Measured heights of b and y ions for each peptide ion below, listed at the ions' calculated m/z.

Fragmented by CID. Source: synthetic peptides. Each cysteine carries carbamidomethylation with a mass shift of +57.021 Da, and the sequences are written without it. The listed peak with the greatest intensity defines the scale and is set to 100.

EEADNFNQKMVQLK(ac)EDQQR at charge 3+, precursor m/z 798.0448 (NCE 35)
259.092   1 "b2"
303.178   9 "y2"
330.130   1 "b3"
423.209   10 "y6++"
431.236   14 "y3"
445.157   2 "b4"
479.751   13 "y7++"
543.781   16 "y8++"
546.263   37 "y4"
559.199   2 "b5"
593.315   6 "y9++"
604.256   4 "b10++"
653.790   8 "b11++"
658.835   11 "y10++"
675.306   100 "y5"
706.268   12 "b6"
717.820   15 "b12++"
722.882   19 "y11++"
774.362   28 "b13++"
786.912   66 "y12++"
820.311   2 "b7"
843.933   38 "y13++"
845.411   66 "y6"
859.414   30 "b14++"
917.467   27 "y14++"
923.936   10 "b15++"
948.369   3 "b8"
958.495   41 "y7"
974.489   23 "y15++"
981.449   12 "b16++"
1032.002   20 "y16++"
1045.478   11 "b17++"
1067.521   42 "y17++"
1076.464   2 "b9"
1086.554   31 "y8"
1109.508   20 "b18++"
1185.622   4 "y9"
1207.505   3 "b10"
1306.573   10 "b11"
1316.663   2 "y10"
1434.632   3 "b12"
1547.716   10 "b13"

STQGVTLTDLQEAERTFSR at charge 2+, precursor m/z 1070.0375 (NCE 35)
374.167   4 "b4"
409.219   4 "y3"
473.235   4 "b5"
510.267   19 "y4"
562.278   2 "y9++"
574.283   4 "b6"
618.820   100 "y10++"
666.368   18 "y5"
676.334   7 "y11++"
687.367   4 "b7"
726.857   4 "y12++"
783.400   8 "y13++"
788.415   3 "b8"
795.411   3 "y6"
815.408   2 "b15++"
833.923   5 "y14++"
865.931   5 "b16++"
866.448   24 "y7"
883.458   5 "y15++"
903.442   8 "b9"
911.968   9 "y16++"
939.466   3 "b17++"
975.998   6 "y17++"
982.982   3 "b18++"
995.490   6 "y8"
1016.526   7 "b10"
1026.521   12 "y18++"
1123.549   3 "y9"
1236.633   92 "y10"
1273.627   5 "b12"
1344.664   2 "b13"
1351.660   4 "y11"
1452.708   3 "y12"
1473.707   3 "b14"
1565.792   4 "y13"
1629.808   6 "b15"
1666.839   3 "y14"
1730.856   1 "b16"
1877.924   2 "b17"
1964.956   6 "b18"

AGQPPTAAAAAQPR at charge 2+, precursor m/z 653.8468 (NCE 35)
257.124   2 "b3"
272.172   3 "y2"
354.177   1 "b4"
400.230   3 "y3"
471.267   2 "y4"
525.788   100 "y11++"
542.305   3 "y5"
552.278   7 "b6"
589.817   2 "y12++"
613.342   5 "y6"
623.315   5 "b7"
684.379   4 "y7"
694.352   2 "b8"
755.416   2 "y8"
765.389   2 "b9"
836.426   1 "b10"
907.463   2 "b11"
953.516   5 "y10"
1035.522   4 "b12"
1050.569   10 "y11"

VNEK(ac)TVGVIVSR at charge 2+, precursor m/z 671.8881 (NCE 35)
214.119   4 "b2"
262.151   25 "y2"
315.700   3 "y6++"
343.161   9 "b3"
357.195   6 "b6++"
361.219   40 "y3"
365.235   2 "y7++"
415.758   15 "y8++"
435.240   2 "b8++"
474.303   96 "y4"
491.782   4 "b9++"
513.267   37 "b4"
541.316   21 "b10++"
565.332   50 "y10++"
573.372   25 "y5"
584.832   10 "b11++"
614.314   40 "b5"
622.354   25 "y11++"
630.393   100 "y6"
713.383   27 "b6"
729.462   41 "y7"
770.404   27 "b7"
830.509   60 "y8"
869.473   42 "b8"
982.557   21 "b9"
1000.615   21 "y9"
1081.625   18 "b10"
1129.658   17 "y10"
1168.657   6 "b11"

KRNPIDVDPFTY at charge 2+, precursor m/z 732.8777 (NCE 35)
283.129   5 "y2"
399.246   1 "b3"
412.243   2 "b7++"
430.197   1 "y3"
469.756   2 "b8++"
527.250   44 "y4"
591.817   7 "b10++"
609.383   5 "b5"
642.277   26 "y5"
724.410   17 "b6"
823.478   13 "b7"
938.505   100 "b8"
1066.509   1 "y9"
1182.627   3 "b10"

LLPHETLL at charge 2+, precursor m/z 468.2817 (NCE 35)
227.175   30 "b2"
245.186   4 "y2"
346.234   3 "y3"
355.198   6 "y6++"
402.734   23 "b7++"
411.740   2 "y7++"
461.287   2 "b4"
590.330   1 "b5"
691.377   16 "b6"
709.388   100 "y6"
804.461   42 "b7"
822.472   2 "y7"

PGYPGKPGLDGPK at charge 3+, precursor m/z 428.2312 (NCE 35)
147.113   3 "y1"
155.081   18 "b2"
244.166   1 "y2"
265.153   3 "y5++"
300.661   9 "b6++"
301.187   49 "y3"
318.145   34 "b3"
342.190   100 "y7++"
349.187   6 "b7++"
377.698   3 "b8++"
406.237   8 "y8++"
415.198   9 "b4"
416.214   13 "y4"
434.748   3 "y9++"
472.219   34 "b5"
483.274   95 "y10++"
491.753   40 "b10++"
520.264   5 "b11++"
529.298   8 "y5"
564.806   52 "y11++"
568.790   3 "b12++"
586.320   11 "y6"
593.317   68 "y12++"
600.314   21 "b6"
683.372   72 "y7"
868.489   1 "y9"
965.541   1 "y10"

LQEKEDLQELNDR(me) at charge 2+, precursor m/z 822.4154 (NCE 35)
242.150   4 "b2"
304.162   4 "y2"
371.193   13 "b3"
372.182   3 "b6++"
418.204   14 "y3"
428.724   2 "b7++"
499.287   7 "b4"
531.289   28 "y4"
573.275   1 "y9++"
628.330   26 "b5"
637.323   38 "y10++"
660.331   45 "y5"
670.838   1 "b11++"
701.844   57 "y11++"
728.352   2 "b12++"
743.357   42 "b6"
765.873   19 "y12++"
788.390   46 "y6"
856.441   23 "b7"
901.474   61 "y7"
984.500   15 "b8"
1016.501   77 "y8"
1113.542   17 "b9"
1145.543   100 "y9"
1226.626   14 "b10"
1273.638   24 "y10"
1340.669   2 "b11"
1402.681   27 "y11"
1455.696   27 "b12"

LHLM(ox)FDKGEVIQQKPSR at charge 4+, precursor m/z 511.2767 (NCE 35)
175.119   1 "y1"
251.150   14 "b2"
359.204   12 "y3"
363.180   3 "b9+++"
364.234   4 "b3"
423.914   8 "y11+++"
428.754   2 "y7++"
451.234   2 "b7++"
476.583   2 "b12+++"
478.288   10 "y8++"
479.744   3 "b8++"
487.299   5 "y4"
544.266   3 "b9++"
560.291   6 "y14+++"
571.320   17 "y10++"
593.800   7 "b10++"
594.319   1 "b15+++"
597.986   100 "y15+++"
615.357   5 "y5"
623.329   2 "b16+++"
635.367   4 "y11++"
643.672   13 "y16+++"
650.342   4 "b11++"
658.338   2 "b5"
692.881   2 "y12++"
714.371   3 "b12++"
743.416   3 "y6"
766.415   4 "y13++"
773.365   5 "b6"
778.401   2 "b13++"

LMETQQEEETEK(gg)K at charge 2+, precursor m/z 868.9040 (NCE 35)
245.132   2 "b2"
374.174   12 "b3"
389.251   46 "y2"
475.222   8 "b4"
518.293   22 "y3"
567.767   8 "y8++"
603.281   17 "b5"
619.341   61 "y4"
631.797   4 "y9++"
682.320   51 "y10++"
731.339   21 "b6"
746.842   75 "y11++"
748.384   49 "y5"
795.851   6 "b12++"
812.362   100 "y12++"
860.382   33 "b7"
877.426   35 "y6"
989.424   19 "b8"
1006.469   77 "y7"
1118.467   25 "b9"
1134.527   63 "y8"
1219.515   7 "b10"
1262.586   29 "y9"
1348.557   12 "b11"
1363.634   39 "y10"
1492.676   20 "y11"
1590.695   17 "b12"

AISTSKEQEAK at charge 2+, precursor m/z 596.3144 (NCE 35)
185.128   3 "b2"
218.150   14 "y2"
272.160   4 "b3"
347.193   2 "y3"
410.214   3 "y7++"
460.240   11 "b5"
475.251   8 "y4"
487.743   1 "b9++"
504.254   100 "y9++"
523.262   3 "b10++"
560.796   10 "y10++"
588.335   18 "b6"
604.294   8 "y5"
717.378   6 "b7"
732.389   12 "y6"
819.421   16 "y7"
845.436   3 "b8"
920.468   9 "y8"
974.479   21 "b9"
1007.500   34 "y9"
1045.516   9 "b10"

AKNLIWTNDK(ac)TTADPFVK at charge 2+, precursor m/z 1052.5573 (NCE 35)
314.182   1 "b3"
393.250   3 "y3"
427.266   3 "b4"
490.302   79 "y4"
524.787   1 "y9++"
540.350   15 "b5"
605.329   7 "y5"
639.322   2 "y11++"
676.366   7 "y6"
689.846   2 "y12++"
726.430   14 "b6"
750.396   5 "b13++"
777.414   11 "y7"
782.886   4 "y13++"
807.910   2 "b14++"
827.477   6 "b7"
839.428   2 "y14++"
856.436   3 "b15++"
878.462   21 "y8"
929.970   3 "b16++"
941.520   3 "b8"
952.991   3 "y16++"
979.505   10 "b17++"
1017.039   5 "y17++"
1056.547   3 "b9"
1163.594   11 "y10"
1226.653   12 "b10"
1277.637   26 "y11"
1327.700   13 "b11"
1378.685   45 "y12"
1428.748   6 "b12"
1499.785   13 "b13"
1564.764   82 "y13"
1614.812   100 "b14"
1677.848   13 "y14"
1790.932   3 "y15"
1858.933   2 "b16"
1958.002   4 "b17"

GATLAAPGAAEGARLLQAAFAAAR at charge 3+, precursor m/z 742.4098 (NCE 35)
343.198   2 "b4"
414.235   4 "b5"
485.272   6 "b6"
535.299   3 "y5"
606.336   2 "y6"
654.357   1 "b15++"
658.383   2 "y13++"
677.373   2 "y7"
710.383   2 "b9"
722.905   1 "y14++"
758.423   2 "y15++"
774.928   2 "b17++"
793.942   2 "y16++"
805.432   3 "y8"
810.447   3 "b18++"
822.452   2 "y17++"
845.965   5 "b19++"
870.979   100 "y18++"
906.497   58 "y19++"
910.463   1 "b11"
919.500   2 "b20++"
942.016   59 "y20++"
955.018   3 "b21++"
990.537   3 "b22++"
998.558   8 "y21++"
1049.082   1 "y22++"

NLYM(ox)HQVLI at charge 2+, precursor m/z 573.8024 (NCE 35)
228.134   2 "b2"
245.186   15 "y2"
344.254   1 "y3"
391.198   1 "b3"
402.179   2 "b6++"
451.713   15 "b7++"
460.239   17 "y7++"
472.313   2 "y4"
508.255   100 "b8++"
516.781   17 "y8++"
538.233   4 "b4"
609.372   1 "y5"
756.407   3 "y6"
803.350   1 "b6"
902.419   32 "b7"
919.471   10 "y7"
1015.503   9 "b8"